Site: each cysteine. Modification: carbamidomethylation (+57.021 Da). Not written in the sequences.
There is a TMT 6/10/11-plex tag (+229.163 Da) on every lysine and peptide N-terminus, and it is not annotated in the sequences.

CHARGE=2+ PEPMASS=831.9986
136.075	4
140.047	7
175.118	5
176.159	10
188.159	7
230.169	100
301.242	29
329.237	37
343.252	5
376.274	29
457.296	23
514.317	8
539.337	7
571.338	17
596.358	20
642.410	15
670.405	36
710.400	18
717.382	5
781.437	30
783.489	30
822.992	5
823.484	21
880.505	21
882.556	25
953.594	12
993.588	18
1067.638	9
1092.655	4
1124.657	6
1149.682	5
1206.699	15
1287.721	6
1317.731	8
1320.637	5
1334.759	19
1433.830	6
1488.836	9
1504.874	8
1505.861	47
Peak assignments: 376.274 y1; 539.337 y2; 596.358 y3; 710.400 y4; 781.437 y5; 880.505 y6; 993.588 y7; 1092.655 y8; 1149.682 y9; 1206.699 y10; 1334.759 y11; 329.237 b1; 457.296 b2; 514.317 b3; 571.338 b4; 670.405 b5; 783.489 b6; 882.556 b7; 953.594 b8; 1067.638 b9; 1124.657 b10; 1287.721 b11; 1317.731 y11-NH3; 301.242 a1; 642.410 a5; 822.992 prec-H2O++; 823.484 prec-NH3++; 136.075 immonium Y; 230.169 intact tag
ID: VQGGVIVANGYK
Conf.: 99%
PTMs: only the fixed ones; Elemental formula: C70[13C]8H129N17[15N]2O20; Intensity explained: 83%; Bond coverage: 11 of 11; Protein: 3-keto-disaccharide hydrolase domain-containing protein (NEMVEDRAFT_v1g246689, A7SQ30); Location: 360-371; Stretches of unproven order: none

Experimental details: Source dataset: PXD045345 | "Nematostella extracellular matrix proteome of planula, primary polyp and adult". Sample from Nematostella vectensis. Sample details: material: decellularized mesoglea (extracellular matrix). The proteins were cleaved with trypsin. The mass spectrometer used for acquisition was Q Exactive.